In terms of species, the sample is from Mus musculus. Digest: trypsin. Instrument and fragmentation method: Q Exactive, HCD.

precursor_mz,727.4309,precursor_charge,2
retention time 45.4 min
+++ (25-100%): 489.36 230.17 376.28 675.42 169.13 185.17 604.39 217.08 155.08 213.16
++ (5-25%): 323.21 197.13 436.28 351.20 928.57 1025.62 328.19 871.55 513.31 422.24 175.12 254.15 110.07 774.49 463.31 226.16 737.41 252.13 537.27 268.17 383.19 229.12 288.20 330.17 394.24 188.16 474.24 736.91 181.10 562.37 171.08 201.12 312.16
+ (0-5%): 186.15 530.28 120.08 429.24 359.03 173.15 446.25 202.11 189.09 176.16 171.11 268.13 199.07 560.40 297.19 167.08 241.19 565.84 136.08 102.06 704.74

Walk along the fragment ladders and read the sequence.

For the precursor at m/z 727.4309 in charge state 2+, the neutral mass is 1452.847 Da.

Stepping through the y ions from the C-terminus, beginning from water plus a proton (19.018):
y1 376.28: +357.26 = K(+229.16)
y2 489.36: +113.08 = L/I
y3 604.39: +115.03 = D
y4 675.42: +71.03 = A
y5 774.49: +99.07 = V
y6 871.55: +97.06 = P
y7 928.57: +57.02 = G
y8 1025.62: +97.05 = P
Going from the last y ion to the whole peptide (MH+): 428.23 = a gap of unknown composition

Start at 1.007 (a proton) and follow the b series from the N-terminus:
b2 213.16: +212.15 = perhaps L/I + V (order unknown)
b3 328.19: +115.03 = D
b4 429.24: +101.05 = T

Partial sequence: <gap 212.15>DTPGPVADLK(tmt). L = Leu or Ile.

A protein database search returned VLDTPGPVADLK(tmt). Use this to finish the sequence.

212.15: VL, 212.152 by calculation
Peptide mass: 1452.839 Da (calculated).

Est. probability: 99%
Annotated peaks: 155.08 PG internal; 169.13 PV-CO internal; 171.11 VA internal; 185.17 a2; 189.09 DT-CO internal; 197.13 PV internal; 199.07 DT-H2O internal; 201.12 LD-CO internal; 213.16 b2; 217.08 DT internal; 229.12 LD internal; 230.17 whole tag; 252.13 PGP internal; 254.15 GPV internal; 268.17 PVA internal; 312.16 LDT-H2O internal; 328.19 b3; 330.17 LDT internal; 351.20 PGPV internal; 376.28 y1; 383.19 PVAD internal; 422.24 PGPVA internal; 429.24 b4; 436.28 y6²⁺; 489.36 y2; 513.31 y8²⁺; 537.27 PGPVAD internal; 604.39 y3; 675.42 y4; 774.49 y5; 871.55 y6; 928.57 y7; 1025.62 y8